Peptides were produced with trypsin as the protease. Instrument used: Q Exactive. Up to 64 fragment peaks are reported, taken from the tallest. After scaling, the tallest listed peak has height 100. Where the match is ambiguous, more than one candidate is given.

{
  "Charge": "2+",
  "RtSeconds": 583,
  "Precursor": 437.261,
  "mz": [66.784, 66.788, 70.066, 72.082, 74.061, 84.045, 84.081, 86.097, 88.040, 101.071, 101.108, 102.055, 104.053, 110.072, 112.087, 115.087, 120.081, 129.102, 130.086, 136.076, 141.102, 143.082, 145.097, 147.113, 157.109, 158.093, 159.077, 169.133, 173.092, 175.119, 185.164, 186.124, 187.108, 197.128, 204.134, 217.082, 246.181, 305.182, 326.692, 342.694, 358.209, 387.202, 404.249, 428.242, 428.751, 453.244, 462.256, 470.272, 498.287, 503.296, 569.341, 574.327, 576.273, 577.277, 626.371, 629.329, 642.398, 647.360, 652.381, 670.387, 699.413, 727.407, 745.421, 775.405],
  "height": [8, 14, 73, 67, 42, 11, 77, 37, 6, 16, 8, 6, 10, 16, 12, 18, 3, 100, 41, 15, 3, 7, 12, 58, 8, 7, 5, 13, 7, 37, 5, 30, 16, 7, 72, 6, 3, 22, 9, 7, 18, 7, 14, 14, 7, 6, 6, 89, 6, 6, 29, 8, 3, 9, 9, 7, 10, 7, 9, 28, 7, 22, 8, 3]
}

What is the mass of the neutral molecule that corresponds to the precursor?
Take the m/z, subtract 1.00728, multiply what remains by 2, and you get 872.507 Da.

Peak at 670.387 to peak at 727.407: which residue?
The spacing comes out at 57.020. That corresponds to glycine (G), residue mass 57.021.

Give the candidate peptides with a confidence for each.
RVVDVTGK
Estimated confidence: confident, 99%

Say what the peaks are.
72.082 = Imm-V | 74.061 = Imm-T | 84.081 = Imm-K-NH3 | 88.040 = Imm-D | 101.108 = Imm-K | 112.087 = Imm-R-NH3 | 129.102 = y1-H2O | 130.086 = y1-NH3 | 147.113 = y1 | 186.124 = y2-H2O | 187.108 = y2-NH3 | 204.134 = y2 | 305.182 = y3 | 326.692 = b6-H2O++ | 404.249 = y4 | 428.751 = precursor-NH3++ | 453.244 = b4-NH3 | 470.272 = b4 | 569.341 = b5 | 642.398 = a6 | 652.381 = b6-H2O | 670.387 = b6 | 699.413 = a7 | 727.407 = b7

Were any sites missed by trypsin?
1, after R1.

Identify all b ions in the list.
b4, b5, b6 and b7.

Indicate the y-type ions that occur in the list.
y1, y2, y3 and y4.